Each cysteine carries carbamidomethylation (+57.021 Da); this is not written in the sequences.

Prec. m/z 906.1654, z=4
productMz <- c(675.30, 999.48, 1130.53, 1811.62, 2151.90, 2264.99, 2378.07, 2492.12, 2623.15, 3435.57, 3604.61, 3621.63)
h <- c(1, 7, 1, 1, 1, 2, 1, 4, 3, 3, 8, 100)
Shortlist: {"ADAQQNKFNKDQQSAFYEILNMPNLNEEQR + a calcium ion in place of two protons (+37.947 Da) (site open)": "40%"}
Assignments: 675.30: y5+ | 999.48: y8+ | 1130.53: y9+ | 2151.90: b18+ | 2264.99: b19+ | 2378.07: b20+ | 2492.12: b21+ | 2623.15: b22+ | 3435.57: y28+ | 3621.63: precursor+

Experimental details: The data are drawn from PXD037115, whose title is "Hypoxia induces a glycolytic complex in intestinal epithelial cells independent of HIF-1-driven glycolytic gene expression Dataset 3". This sample is of Homo sapiens origin. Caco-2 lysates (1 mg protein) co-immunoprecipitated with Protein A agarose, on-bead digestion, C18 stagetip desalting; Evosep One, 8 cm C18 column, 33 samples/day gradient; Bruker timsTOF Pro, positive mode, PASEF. Proteins were subjected to digestion with trypsin. These are deconvoluted peaks, so an ion of higher charge, the precursor included, can appear at its 1+ m/z.